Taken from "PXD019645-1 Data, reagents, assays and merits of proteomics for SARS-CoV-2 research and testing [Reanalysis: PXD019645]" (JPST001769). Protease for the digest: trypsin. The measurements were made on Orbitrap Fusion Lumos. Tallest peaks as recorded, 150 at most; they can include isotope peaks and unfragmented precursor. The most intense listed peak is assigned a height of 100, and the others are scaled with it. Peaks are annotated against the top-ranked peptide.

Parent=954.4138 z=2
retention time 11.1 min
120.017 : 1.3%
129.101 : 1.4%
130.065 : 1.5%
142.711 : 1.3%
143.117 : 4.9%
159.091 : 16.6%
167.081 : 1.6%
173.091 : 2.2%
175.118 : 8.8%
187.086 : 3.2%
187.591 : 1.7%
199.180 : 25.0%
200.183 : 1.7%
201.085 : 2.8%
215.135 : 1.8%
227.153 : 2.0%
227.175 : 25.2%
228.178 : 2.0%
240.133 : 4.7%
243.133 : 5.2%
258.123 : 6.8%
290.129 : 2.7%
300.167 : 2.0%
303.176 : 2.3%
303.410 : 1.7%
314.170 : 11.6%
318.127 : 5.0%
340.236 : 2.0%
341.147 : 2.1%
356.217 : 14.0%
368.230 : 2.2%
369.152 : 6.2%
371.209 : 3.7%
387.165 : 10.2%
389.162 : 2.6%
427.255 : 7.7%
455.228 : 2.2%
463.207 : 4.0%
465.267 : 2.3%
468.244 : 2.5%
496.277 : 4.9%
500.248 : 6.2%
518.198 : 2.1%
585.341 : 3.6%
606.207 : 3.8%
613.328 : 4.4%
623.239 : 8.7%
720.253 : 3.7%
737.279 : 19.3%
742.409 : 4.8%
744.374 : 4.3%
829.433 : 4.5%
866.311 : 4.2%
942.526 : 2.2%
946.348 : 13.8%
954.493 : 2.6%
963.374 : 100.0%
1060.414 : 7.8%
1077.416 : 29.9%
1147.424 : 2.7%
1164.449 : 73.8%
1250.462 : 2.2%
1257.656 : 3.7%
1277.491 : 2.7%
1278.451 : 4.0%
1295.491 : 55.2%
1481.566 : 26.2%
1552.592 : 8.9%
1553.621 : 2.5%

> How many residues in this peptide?
Length: 15 residues.

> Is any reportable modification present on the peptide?
Yes, list carbamidomethylation on C12 and carbamidomethylation on C13.

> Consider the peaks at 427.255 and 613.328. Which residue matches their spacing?
Difference 186.073, in line with tryptophan (W) (residue mass 186.079).

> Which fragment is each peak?
175.118  y1 +R
303.176  y2 +Q
463.207  y3 +C(cam)
623.239  y4 +C(cam)
737.279  y5 +N
963.374  y7 +PE
1077.416  y8 +N
1164.449  y9 +S
1295.491  y10 +M
1481.566  y11 +W
1552.592  y12 +A
227.175  b2 +LL
356.217  b3 +E
427.255  b4 +A
613.328  b5 +W
744.374  b6 +M
606.207  y4-NH3
720.253  y5-NH3
946.348  y7-NH3
1147.424  y9-NH3
1278.451  y10-NH3
199.180  a2
585.341  a5
173.091  int(EA-CO)
201.085  int(EA)
243.133  int(LE)
258.123  int(AW)
290.129  int(WM-CO)
314.170  int(LEA)
318.127  int(WM)
341.147  int(NPE)
369.152  int(EAW-H2O)
387.165  int(EAW)
389.162  int(AWM)
500.248  int(LEAW)
159.091  imm. W
200.183  a2 isotope
228.178  b2 isotope

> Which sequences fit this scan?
{"LLEAWMSNPENC(cam)C(cam)QR": "99%"}

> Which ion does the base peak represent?
The annotation at m/z 963.374 is y7, which stands for the last 7 residues (PENCCQR), charge 1+.

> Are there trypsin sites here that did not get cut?
No missed cleavages.